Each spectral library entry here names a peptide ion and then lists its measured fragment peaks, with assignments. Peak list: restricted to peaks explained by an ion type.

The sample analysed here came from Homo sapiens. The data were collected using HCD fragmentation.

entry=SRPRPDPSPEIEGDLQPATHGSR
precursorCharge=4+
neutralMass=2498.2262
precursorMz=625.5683
m/z	intensità	assegnazione
101.072	9	Imm-Q
102.055	4	Imm-E
110.072	5	Imm-H
175.119	8	y(1)+
199.108	6	internal PE-CO
213.086	2	internal PD
215.139	5	internal EI-CO
225.124	2	internal EI-H2O
227.103	20	internal PE
242.149	7	internal LQ
243.133	5	internal EI
254.161	10	internal RP
262.150	2	y(2)+
302.097	5	internal EGD
319.173	8	y(3)+
340.186	3	internal PEI
363.188	27	y(7)++
397.171	2	internal PDPS
415.182	5	internal IEGD
418.212	3	y(8)-H2O++
418.704	9	y(8)-NH3++
438.713	16	b(8)-NH3++
456.230	7	y(4)+
466.241	36	internal PRPD
469.227	4	internal PEIE
536.266	20	y(15)+++
541.269	2	y(10)++
557.280	8	y(5)+
569.785	20	y(11)++
628.320	2	y(6)+
634.305	19	y(12)++
641.278	7	internal PEIEGD
650.326	44	internal PRPDPS
690.846	11	y(13)++
691.347	12	y(13)++ 13C
725.369	100	y(7)+
752.714	9	y(21)+++
755.368	5	y(14)++
803.890	8	y(15)++
836.411	3	y(8)-NH3+
853.426	10	y(8)+
876.423	36	b(8)-NH3+
966.506	5	y(9)+
1138.563	2	y(11)+
Estimated confidence: probable

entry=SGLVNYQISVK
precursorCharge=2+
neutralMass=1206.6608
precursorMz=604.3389
m/z	intensità	assegnazione
101.072	9	Imm-Q
117.066	2	a(2)+
129.102	29	y(1)-H2O+
130.087	13	y(1)-NH3+
136.076	31	Imm-Y
143.118	8	internal GL-CO
145.061	11	b(2)+
147.113	26	y(1)+
159.112	4	internal SV-CO
169.097	3	internal SV-H2O
171.112	6	internal GL
173.128	2	internal IS-CO
183.113	3	internal IS-H2O
185.164	16	internal LV-CO
187.108	2	internal SV
201.124	10	internal IS
213.159	6	internal LV
214.118	7	internal VN
228.171	3	y(2)-H2O+
230.150	6	a(3)+
240.135	2	b(3)-H2O+
246.182	9	y(2)+
250.119	6	internal NY-CO
258.145	80	b(3)+
278.114	6	internal NY
292.129	10	internal YQ
329.219	6	a(4)+
333.213	33	y(3)+
357.212	5	b(4)+
377.181	3	internal VNY
406.171	19	internal NYQ
426.236	5	y(7)++
446.298	19	y(4)+
454.227	6	b(5)-NH3+
490.262	14	internal LVNY
505.241	5	internal VNYQ
519.255	5	internal NYQI
557.332	9	y(5)-NH3+
574.357	18	y(5)+
737.418	34	y(6)+
834.440	9	y(7)-NH3+
851.462	100	y(7)+
950.530	55	y(8)+
1063.605	2	y(9)+
Estimated confidence: secure